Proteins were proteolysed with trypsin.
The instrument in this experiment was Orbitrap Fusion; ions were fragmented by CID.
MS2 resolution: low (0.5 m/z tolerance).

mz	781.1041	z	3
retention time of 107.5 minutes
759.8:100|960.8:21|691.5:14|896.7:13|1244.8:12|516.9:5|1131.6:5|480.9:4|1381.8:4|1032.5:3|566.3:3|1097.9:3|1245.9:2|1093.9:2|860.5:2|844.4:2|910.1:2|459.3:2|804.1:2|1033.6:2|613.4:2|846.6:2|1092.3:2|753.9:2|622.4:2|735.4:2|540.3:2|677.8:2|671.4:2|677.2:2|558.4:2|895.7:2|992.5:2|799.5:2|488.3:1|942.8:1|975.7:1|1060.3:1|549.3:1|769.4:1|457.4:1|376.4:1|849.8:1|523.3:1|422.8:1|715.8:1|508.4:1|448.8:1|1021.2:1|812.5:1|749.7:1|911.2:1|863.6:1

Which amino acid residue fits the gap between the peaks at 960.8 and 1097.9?
The difference is 137.1, which corresponds to histidine (H), residue mass 137.1.

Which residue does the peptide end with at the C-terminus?
The residue is lysine (K).

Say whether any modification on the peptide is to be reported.
Yes. Mods: a TMT 6/10/11-plex tag on the N-terminus, carbamidomethylation on C6, oxidation on M17 and a TMT 6/10/11-plex tag on K18.

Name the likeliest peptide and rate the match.
1) (tmt)-AGVGVC(cam)AMGVLHPQLVM(ox)K(tmt)	99%

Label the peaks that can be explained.
y6++ = 480.9, b9++ = 516.9, b10++ = 566.3, b12++ = 691.5, b14++ = 804.1, b7 = 844.4, b15++ = 860.5, b16++ = 910.1, y6 = 960.8, b9 = 1032.5, b9 13C = 1033.6, y7 = 1097.9, b10 = 1131.6, b11 = 1244.8, b11 13C = 1245.9, b12 = 1381.8

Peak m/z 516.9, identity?
m/z 516.9 is due to b9++, that is, the first 9 residues (AGVGVCAMG), charge 2+.

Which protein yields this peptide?
V-type proton ATPase proteolipid subunit (PAPYR_8582, A0ABQ8UAF8), residues 38 to 55.